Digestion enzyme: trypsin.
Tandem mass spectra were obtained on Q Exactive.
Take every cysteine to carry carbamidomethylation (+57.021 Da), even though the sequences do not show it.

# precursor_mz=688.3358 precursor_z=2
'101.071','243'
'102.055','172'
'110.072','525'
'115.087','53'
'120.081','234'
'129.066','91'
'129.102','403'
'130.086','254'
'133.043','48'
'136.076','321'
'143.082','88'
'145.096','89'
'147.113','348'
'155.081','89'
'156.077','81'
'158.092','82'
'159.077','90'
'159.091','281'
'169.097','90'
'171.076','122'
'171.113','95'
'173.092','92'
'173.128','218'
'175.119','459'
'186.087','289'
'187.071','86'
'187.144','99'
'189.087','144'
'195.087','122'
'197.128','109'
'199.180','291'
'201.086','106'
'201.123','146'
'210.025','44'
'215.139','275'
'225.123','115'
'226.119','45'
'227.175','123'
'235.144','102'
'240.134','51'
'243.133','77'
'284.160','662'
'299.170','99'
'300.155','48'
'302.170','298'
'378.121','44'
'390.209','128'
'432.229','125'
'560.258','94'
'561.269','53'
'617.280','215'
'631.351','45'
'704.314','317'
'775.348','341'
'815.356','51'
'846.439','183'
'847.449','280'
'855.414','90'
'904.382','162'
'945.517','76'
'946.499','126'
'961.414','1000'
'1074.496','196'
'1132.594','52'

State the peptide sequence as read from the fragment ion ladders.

In neutral form, the 2+ precursor at m/z 688.3358 has a mass of 1374.657 Da.

y ions: C-terminus first, starting mass water plus a proton (19.018):
y1 175.119: +156.101 = R
y? 560.258: +385.139 = an open gap
y? 617.280: +57.022 = G
y? 704.314: +87.034 = S
y? 775.348: +71.034 = A
y? 904.382: +129.034 = E
y? 961.414: +57.032 = G
y? 1074.496: +113.082 = L/I
The whole peptide (MH+) lies 301.17 above the last y ion, matching an open gap

b ions read from the N-terminal end; the starting point is a proton (1.007):
b2 189.087: +188.080 = perhaps G + M, or S + T (order unknown)
b3 302.170: +113.083 = L/I

Reading, N- to C-terminus: [188.080]LLGEASG[385.139]R (unresolved stretches are given as masses). Leu and Ile weigh the same, so both are written L.

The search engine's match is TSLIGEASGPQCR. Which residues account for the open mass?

TS weighs 188.080, for the gap of 188.080.
PQC[Carbamidomethyl] weighs 385.142, for the gap of 385.139.
Peptide mass: 1374.656 Da (calculated).

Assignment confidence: firm, 99%
Ions assigned:
* 101.071 = immonium Q
* 102.055 = immonium E
* 133.043 = immonium C(cam)
* 158.092 = y(1)-NH3
* 171.076 = b(2)-H2O
* 175.119 = y(1)
* 189.087 = b(2)
* 284.160 = b(3)-H2O
* 300.155 = int IGE
* 302.170 = b(3)
* 560.258 = y(4)
* 617.280 = y(5)
* 704.314 = y(6)
* 775.348 = y(7)
* 904.382 = y(8)
* 961.414 = y(9)
* 1074.496 = y(10)